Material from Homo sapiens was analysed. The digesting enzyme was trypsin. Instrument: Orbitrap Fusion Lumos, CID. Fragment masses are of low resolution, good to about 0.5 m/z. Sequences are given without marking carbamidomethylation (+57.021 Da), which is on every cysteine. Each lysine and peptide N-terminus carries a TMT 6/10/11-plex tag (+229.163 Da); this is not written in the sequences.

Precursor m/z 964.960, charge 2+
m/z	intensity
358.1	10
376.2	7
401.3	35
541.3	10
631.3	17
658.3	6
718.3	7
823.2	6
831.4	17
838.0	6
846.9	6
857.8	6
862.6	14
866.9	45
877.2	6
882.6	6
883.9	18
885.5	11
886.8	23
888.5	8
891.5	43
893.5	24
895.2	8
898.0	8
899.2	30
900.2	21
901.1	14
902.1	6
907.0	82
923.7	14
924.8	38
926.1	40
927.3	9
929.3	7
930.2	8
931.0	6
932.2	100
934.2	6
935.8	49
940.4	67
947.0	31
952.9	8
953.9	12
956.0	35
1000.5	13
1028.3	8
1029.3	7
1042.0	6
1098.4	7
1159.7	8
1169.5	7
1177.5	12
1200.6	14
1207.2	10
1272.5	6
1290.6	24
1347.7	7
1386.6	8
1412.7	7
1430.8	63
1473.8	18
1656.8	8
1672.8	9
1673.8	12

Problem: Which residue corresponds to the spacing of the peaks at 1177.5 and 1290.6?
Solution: Observed 113.1, residue mass 113.1, matched to leucine or isoleucine (L/I).

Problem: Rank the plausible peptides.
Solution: QSGESLSSTALGT(+79.97)PER [99%]

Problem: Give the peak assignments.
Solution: b1 (358.1), y3 (401.3), y5-H3PO4 (541.3), b4 (631.3), b5 (718.3), y7 (823.2), b6 (831.4), precursor-H2O++ (956.0), y10-H3PO4 (1000.5), y10 (1098.4), b10 (1177.5), y12-H3PO4 (1200.6), b11-H2O (1272.5), b11 (1290.6), b12 (1347.7), y14-H3PO4 (1386.6), b13-H3PO4 (1430.8), y15-H3PO4 (1473.8), b15-H3PO4 (1656.8)